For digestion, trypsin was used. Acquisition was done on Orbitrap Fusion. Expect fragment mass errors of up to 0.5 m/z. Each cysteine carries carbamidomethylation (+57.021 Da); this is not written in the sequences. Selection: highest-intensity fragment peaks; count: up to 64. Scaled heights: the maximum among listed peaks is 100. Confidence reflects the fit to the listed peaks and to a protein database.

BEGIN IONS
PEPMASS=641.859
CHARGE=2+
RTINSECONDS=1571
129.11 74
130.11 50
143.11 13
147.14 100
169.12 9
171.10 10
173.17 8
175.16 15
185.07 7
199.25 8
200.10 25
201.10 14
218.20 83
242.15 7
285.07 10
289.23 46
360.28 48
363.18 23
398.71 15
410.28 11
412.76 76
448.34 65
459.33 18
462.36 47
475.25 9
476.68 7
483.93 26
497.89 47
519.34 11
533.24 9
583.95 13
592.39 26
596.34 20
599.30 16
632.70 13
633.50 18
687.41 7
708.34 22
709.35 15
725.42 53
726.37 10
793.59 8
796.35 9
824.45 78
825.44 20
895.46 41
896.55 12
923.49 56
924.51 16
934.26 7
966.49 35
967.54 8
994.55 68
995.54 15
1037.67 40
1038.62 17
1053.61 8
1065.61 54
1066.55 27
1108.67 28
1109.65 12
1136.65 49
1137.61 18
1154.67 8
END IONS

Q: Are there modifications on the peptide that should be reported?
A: No.

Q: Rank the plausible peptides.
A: VPGRADEVVAAAK (99%)

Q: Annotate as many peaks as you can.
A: 129.11 y1-H2O | 147.14 y1 | 169.12 a2 | 200.10 y2-H2O | 218.20 y2 | 289.23 y3 | 360.28 y4 | 363.18 b7^2+ | 410.28 b4 | 412.76 b8^2+ | 459.33 y5 | 462.36 b9^2+ | 497.89 b10^2+ | 592.39 y12^2+ | 596.34 b6 | 632.70 precursor-H2O^2+ | 687.41 y7 | 708.34 b7-NH3 | 725.42 b7 | 726.37 b7 13C | 824.45 b8 | 825.44 b8 13C | 923.49 b9 | 924.51 b9 13C | 994.55 b10 | 995.54 b10 13C | 1065.61 b11 | 1066.55 b11 13C | 1108.67 a12 | 1136.65 b12 | 1137.61 b12 13C

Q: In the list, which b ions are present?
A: b4, b6, b7, b8, b9, b10, b11 and b12.